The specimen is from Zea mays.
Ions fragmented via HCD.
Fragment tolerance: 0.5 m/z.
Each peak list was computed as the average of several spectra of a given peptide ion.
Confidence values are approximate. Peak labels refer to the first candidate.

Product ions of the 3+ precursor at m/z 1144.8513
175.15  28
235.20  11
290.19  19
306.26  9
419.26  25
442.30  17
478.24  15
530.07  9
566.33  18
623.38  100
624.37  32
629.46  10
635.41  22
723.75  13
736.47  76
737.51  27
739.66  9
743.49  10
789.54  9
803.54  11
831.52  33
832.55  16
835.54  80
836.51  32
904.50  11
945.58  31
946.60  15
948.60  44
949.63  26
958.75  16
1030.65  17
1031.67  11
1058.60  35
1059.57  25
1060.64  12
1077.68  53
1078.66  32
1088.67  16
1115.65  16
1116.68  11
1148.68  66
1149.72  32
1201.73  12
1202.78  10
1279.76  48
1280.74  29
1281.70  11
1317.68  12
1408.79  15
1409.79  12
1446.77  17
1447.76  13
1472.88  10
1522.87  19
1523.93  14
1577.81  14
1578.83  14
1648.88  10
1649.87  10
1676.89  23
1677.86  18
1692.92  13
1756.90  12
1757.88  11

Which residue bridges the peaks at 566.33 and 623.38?
The gap is 57.05, which matches glycine (G), residue mass 57.02.

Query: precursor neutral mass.
3431.532 Da; that is (m/z − 1.00728) times 3.

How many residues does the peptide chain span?
30 residues in total.

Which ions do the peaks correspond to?
y_2+ +DR at 290.19 | y_3+ +E at 419.26 | y_4+ +F at 566.33 | y_5+ +G at 623.38 | y_6+ +L at 736.47 | y_7+ +V at 835.54 | y_8+ +I at 948.60 | y_9+ +E at 1077.68 | y_10+ +A at 1148.68 | y_11+ +M at 1279.76 | y_12+ +E at 1408.79 | y_13+ +N at 1522.87 | y_15+ +SM(+15.99) at 1756.90 | b_5+ at 635.41 | b_7+ +PV at 831.52 | b_8+ +N at 945.58 | b_9++ +I at 530.07 | b_10+ +G at 1115.65 | b_12+ +SD at 1317.68 | b_13+ +E at 1446.77 | b_14+ +M at 1577.81 | b_14++ at 789.54 | b_15+ +V at 1676.89 | a_7+ at 803.54 | a_9+ at 1030.65 | y_1+ or a_2+ at 175.15 | b_9+ or y_18++ at 1058.60 | y_5+ M+1 at 624.37 | y_6+ M+1 at 737.51 | b_7+ M+1 at 832.55 | y_7+ M+1 at 836.51 | b_8+ M+1 at 946.60 | y_8+ M+1 at 949.63 | y_9+ M+1 at 1078.66 | b_10+ M+1 at 1116.68 | y_10+ M+1 at 1149.72 | y_11+ M+1 at 1280.74 | y_12+ M+1 at 1409.79 | b_13+ M+1 at 1447.76 | y_13+ M+1 at 1523.93 | b_14+ M+1 at 1578.83 | b_15+ M+1 at 1677.86 | y_15+ M+1 at 1757.88

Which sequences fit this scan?
SDFREPVNIGSDEMVSM(+15.99)NEMAEIVLGFEDR
Assignment confidence: 0.95